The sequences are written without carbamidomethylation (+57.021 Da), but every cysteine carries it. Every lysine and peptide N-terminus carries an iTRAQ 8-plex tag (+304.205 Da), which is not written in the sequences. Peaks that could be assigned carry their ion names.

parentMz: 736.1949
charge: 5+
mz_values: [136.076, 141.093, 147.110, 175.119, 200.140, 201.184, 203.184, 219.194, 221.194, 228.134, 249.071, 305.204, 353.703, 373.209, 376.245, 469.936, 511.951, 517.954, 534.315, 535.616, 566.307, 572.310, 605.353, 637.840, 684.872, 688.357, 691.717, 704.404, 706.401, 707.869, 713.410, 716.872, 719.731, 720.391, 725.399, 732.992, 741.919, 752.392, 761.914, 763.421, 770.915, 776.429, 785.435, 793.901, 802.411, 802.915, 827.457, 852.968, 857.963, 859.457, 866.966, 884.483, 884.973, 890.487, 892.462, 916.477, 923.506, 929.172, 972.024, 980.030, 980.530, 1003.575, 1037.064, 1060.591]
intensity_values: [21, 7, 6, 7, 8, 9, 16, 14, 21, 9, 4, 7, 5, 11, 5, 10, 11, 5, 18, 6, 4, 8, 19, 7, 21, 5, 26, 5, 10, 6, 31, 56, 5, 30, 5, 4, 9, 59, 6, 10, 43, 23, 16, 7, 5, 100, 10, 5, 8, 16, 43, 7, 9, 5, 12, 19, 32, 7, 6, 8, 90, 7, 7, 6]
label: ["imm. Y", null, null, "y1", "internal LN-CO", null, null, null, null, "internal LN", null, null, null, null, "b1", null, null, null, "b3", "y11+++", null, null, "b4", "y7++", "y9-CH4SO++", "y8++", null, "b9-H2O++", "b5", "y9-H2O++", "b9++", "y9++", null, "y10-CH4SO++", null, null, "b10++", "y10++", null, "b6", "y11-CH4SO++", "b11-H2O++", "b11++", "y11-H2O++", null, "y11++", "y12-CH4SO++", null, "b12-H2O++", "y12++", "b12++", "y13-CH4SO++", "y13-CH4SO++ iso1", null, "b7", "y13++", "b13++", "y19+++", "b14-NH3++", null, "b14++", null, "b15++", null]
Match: ASAATGETKGSYLNITAGTM(+15.99)EEVYKR
Conf.: very high
Chemical formula: C138[13C]21H262N41[15N]3O52S
Theoretical neutral mass: 3675.9546 Da
Error: -4.5 ppm
Share of listed intensity explained: 78%
Order not fixed by the main ion series: S2-A3, T8-K9, M20-K25

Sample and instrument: Source species: Phaeodactylum tricornutum. Sample conditions: material: cells; fraction: fraction 1. Acquisition instrument: LTQ Orbitrap Velos.